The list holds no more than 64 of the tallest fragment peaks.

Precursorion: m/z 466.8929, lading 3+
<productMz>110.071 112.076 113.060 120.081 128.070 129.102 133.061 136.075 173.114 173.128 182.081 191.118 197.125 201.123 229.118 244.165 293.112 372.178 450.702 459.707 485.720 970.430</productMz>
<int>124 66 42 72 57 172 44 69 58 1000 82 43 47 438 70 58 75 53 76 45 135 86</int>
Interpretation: SIVEGGGHITHEY
P(correct): 0.70
Neutral mass: 1397.657 Da
Peaks accounted for: 182.08: y1, 970.43: y9, 485.72: y9 2+, 201.12: b2, 293.11: y2-H2O, 173.13: a2, 229.12: internal-VE, 110.07: Imm-H, 136.08: Imm-Y

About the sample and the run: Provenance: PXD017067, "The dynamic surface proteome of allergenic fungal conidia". Digestion of the proteins employed trypsin. Mass spectrometer: Q Exactive.